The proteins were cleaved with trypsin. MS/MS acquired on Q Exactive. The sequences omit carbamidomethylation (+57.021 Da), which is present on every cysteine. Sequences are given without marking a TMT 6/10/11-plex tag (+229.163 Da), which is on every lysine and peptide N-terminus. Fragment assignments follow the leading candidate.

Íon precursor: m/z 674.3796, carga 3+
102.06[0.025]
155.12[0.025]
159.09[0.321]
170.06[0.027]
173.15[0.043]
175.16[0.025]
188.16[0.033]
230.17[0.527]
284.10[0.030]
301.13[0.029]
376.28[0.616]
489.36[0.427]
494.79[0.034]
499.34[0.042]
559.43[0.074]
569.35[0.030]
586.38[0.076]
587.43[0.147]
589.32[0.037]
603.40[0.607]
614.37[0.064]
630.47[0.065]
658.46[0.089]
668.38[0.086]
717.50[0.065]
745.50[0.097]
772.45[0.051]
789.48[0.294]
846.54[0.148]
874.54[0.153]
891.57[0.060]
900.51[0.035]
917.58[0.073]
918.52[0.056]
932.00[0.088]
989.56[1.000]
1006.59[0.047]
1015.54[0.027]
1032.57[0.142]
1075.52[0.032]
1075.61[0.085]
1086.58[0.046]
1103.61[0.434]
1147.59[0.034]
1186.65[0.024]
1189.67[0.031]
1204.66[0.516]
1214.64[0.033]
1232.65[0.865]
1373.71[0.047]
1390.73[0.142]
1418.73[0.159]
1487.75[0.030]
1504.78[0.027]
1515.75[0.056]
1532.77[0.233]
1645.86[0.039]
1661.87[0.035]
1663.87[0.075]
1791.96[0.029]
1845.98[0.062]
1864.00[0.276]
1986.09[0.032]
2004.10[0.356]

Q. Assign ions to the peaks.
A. 989.56 = b5, 1232.65 = b7, 376.28 = y1, 603.40 = y3, 230.17 = tag ion, 1204.66 = a7, 1103.61 = b6, 489.36 = y2, 159.09 = immonium W, 789.48 = y4, 1532.77 = b9, 1418.73 = b8, 874.54 = b4, 846.54 = a4, 587.43 = b1, 1390.73 = a8, 1032.57 = y6, 745.50 = b3, 658.46 = b2, 668.38 = precursor-H2O^3, 1075.61 = a6, 586.38 = y3-NH3, 559.43 = a1, 717.50 = a3, 630.47 = a2, 918.52 = y5, 1515.75 = b9-NH3, 772.45 = y4-NH3, 1086.58 = b6-NH3, 1645.86 = b10, 900.51 = y5-H2O, 1147.59 = y7, 1214.64 = b7-H2O, 301.13 = internal WN, 1015.54 = y6-NH3, 1504.78 = a9, 102.06 = immonium E

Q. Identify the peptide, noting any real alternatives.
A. KASEDNEWNLK
Reliability: 0.99

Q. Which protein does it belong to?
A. 6-phosphogluconate dehydrogenase, decarboxylating (gnd, Q931R3), residues 341 to 351.

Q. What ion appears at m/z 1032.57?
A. The m/z 1032.57 peak is y6, meaning the last 6 residues (NEWNLK), charge 1+.

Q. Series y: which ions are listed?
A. y1, y2, y3, y4, y5, y6 and y7.